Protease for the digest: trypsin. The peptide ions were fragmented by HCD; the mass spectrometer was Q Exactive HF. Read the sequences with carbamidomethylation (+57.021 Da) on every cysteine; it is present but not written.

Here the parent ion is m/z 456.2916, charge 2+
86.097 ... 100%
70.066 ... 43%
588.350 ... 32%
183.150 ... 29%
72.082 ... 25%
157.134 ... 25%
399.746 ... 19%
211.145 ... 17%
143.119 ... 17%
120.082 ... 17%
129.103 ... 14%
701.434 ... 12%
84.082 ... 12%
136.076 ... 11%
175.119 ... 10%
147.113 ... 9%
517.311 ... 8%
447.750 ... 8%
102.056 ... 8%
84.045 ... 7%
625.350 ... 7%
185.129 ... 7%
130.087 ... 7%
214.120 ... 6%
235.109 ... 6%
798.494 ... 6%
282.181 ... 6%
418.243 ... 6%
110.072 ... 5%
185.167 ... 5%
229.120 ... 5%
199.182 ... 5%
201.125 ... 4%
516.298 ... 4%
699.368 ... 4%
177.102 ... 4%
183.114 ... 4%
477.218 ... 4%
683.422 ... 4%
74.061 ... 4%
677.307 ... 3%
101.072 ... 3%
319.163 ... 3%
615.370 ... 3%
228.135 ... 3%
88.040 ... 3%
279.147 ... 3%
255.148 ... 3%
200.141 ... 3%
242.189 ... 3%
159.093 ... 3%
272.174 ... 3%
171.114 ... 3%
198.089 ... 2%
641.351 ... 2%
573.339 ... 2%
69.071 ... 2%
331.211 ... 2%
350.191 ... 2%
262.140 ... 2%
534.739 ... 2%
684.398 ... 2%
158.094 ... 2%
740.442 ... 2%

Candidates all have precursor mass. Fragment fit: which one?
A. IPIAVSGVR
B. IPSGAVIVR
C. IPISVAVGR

A
Ion types: b and y; matched: 9 for A, 5 for B and 7 for C.

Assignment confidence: 99%
Annotated peaks: 175.12 -> y1; 331.21 -> y3; 418.24 -> y4; 517.31 -> y5; 588.35 -> y6; 701.43 -> y7; 798.49 -> y8; 399.75 -> y8(2+); 211.15 -> b2; 158.09 -> y1-NH3; 683.42 -> y7-H2O; 684.40 -> y7-NH3; 183.15 -> a2; 143.12 -> internal-AV-CO; 157.13 -> internal-IA-CO; 171.11 -> internal-AV; 185.13 -> internal-IA; 282.18 -> internal-PIA; 70.07 -> imm P; 72.08 -> imm V; 86.10 -> imm L/I